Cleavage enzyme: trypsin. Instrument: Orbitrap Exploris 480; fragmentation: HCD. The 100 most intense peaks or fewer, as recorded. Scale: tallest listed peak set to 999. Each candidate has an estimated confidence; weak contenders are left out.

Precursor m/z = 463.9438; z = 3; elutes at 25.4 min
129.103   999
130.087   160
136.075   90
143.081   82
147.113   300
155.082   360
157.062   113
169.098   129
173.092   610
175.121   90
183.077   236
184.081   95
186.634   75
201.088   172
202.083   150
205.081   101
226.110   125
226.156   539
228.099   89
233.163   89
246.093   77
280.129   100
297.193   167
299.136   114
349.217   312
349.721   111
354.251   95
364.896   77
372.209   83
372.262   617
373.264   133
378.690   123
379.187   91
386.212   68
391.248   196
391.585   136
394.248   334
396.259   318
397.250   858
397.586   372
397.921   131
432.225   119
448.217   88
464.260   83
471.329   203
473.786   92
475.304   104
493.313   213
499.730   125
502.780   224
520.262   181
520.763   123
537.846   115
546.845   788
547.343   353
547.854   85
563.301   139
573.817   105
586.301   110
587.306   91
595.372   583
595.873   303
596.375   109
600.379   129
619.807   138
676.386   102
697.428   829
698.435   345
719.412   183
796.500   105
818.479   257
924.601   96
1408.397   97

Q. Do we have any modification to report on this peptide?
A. No, none.

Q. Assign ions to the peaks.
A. y1 (147.113); y3 (372.262); y3^2 (186.634); y4 (471.329); y5 (600.379); y6 (697.428); y6^2 (349.217); y7 (796.500); y8 (924.601); y10^2 (546.845); y11^2 (595.372); y11^3 (397.250); b2 (201.088); y1-18 (129.103); y1-17 (130.087); y3-18 (354.251); y10-18^2 (537.846); b2-18 (183.077); b3-18 (280.129); b5-18 (448.217); a2 (173.092); int. AP (169.098); int. PK (226.156); int. PAK (297.193); int. PPAK (394.248); int. PAKV (396.259); int. PPAKV (493.313); y6^2 13C (349.721); y3 13C (373.264); y11^3 13C (397.586); y11^3 13C2 (397.921); y10^2 13C (547.343); y11^2 13C (595.873); y11^2 13C2 (596.375); y6 13C (698.435)

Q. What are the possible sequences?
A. EAPPAKVPEVPKK
Match confidence: near certain